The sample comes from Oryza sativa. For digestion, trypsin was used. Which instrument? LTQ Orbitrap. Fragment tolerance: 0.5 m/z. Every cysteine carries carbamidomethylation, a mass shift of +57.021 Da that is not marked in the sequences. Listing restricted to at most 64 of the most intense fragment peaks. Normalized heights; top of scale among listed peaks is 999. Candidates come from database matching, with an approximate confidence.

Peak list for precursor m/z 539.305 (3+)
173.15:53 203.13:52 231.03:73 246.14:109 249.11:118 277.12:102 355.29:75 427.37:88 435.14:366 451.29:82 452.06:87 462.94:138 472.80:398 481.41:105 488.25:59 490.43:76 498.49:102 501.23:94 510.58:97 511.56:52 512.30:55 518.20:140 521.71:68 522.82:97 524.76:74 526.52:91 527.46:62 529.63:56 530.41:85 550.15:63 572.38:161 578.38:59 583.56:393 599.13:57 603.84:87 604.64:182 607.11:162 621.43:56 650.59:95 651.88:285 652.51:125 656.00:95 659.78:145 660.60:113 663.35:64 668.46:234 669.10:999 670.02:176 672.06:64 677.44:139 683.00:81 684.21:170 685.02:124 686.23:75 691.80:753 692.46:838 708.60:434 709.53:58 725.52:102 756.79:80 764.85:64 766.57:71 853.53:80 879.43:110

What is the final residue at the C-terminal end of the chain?
R = arginine.

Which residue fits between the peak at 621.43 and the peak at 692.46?
The gap comes to 71.03. The residue that fits is alanine (A), residue mass 71.04.

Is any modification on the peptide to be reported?
Nope.

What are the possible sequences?
SLLHVAAASGHAQVVR (firm)

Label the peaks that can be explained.
173.15 (a2), 427.37 (y8(2+)), 435.14 (y13(3+)), 451.29 (b4), 462.94 (y9(2+)), 472.80 (y14(3+)), 498.49 (y10(2+)), 501.23 (y4), 510.58 (y15(3+)), 522.82 (b11(2+)), 572.38 (y5), 583.56 (y12(2+)), 621.43 (b6), 651.88 (y13(2+)), 672.06 (b14(2+)), 692.46 (b7), 708.60 (y14(2+)), 764.85 (y15(2+)), 766.57 (y7), 853.53 (y8)

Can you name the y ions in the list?
y4, y5, y7, y8, y9, y10, y12, y13, y14 and y15.

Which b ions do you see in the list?
b4, b6, b7, b11 and b14.

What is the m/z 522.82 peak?
Assignment for m/z 522.82: b11(2+), i.e. the first 11 residues (SLLHVAAASGH), charge 2+.